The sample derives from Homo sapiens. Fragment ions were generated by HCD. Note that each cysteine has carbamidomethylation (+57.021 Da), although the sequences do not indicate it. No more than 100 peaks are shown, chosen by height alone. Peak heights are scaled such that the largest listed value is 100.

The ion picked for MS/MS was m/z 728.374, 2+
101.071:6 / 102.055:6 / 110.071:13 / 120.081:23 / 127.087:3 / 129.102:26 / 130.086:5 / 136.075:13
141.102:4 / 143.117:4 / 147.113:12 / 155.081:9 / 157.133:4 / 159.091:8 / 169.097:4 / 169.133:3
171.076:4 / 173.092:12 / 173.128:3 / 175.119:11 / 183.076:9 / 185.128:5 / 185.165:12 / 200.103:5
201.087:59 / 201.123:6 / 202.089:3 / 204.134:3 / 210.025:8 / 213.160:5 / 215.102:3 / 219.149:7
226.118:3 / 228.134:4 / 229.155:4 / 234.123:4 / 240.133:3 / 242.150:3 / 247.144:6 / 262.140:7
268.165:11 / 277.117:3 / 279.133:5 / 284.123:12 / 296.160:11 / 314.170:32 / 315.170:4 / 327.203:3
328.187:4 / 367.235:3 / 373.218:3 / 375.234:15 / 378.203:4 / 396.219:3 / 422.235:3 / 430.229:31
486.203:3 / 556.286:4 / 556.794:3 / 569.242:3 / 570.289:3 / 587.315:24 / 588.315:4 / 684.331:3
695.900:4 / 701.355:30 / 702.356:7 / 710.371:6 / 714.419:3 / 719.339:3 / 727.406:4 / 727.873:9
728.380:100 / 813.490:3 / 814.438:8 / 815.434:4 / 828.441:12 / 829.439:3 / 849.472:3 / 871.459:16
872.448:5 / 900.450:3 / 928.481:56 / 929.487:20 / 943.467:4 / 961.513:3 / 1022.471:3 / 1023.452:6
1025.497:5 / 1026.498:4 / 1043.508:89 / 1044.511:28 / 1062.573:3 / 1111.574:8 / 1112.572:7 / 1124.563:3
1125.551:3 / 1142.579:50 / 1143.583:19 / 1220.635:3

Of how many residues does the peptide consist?
14 residues in total.

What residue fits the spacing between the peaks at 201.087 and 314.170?
The distance between the peaks is 113.083, which fits the residue mass of leucine or isoleucine (L/I), 113.084.

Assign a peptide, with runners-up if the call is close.
EAIVDGGINPDSLR
Chance of being right: 99%

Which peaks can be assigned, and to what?
175.119,y1+ +R
375.234,y3+ +SL
587.315,y5+ +PD
701.355,y6+ +N
814.438,y7+ +I
871.459,y8+ +G
928.481,y9+ +G
1043.508,y10+ +D
1142.579,y11+ +V
201.087,b2+ +EA
314.170,b3+ +I
570.289,y5-NH3+
684.331,y6-NH3+
1025.497,y10-H2O+
1124.563,y11-H2O+
1125.551,y11-NH3+
183.076,b2-H2O+
296.160,b3-H2O+
102.055,a1+
173.092,a2+
157.133,internal AI-CO
173.128,internal SL-CO
185.128,internal AI
185.165,internal IV-CO
201.123,internal SL
213.160,internal IV
215.102,internal VD
228.134,internal IN
328.187,internal IVD
202.089,b2+ 13C
588.315,y5+ 13C
702.356,y6+ 13C
815.434,y7+ 13C
929.487,y9+ 13C
1026.498,y10-H2O+ 13C
1044.511,y10+ 13C
1143.583,y11+ 13C

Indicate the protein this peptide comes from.
Fatty acid synthase (FASN, P49327), residues 88 to 101.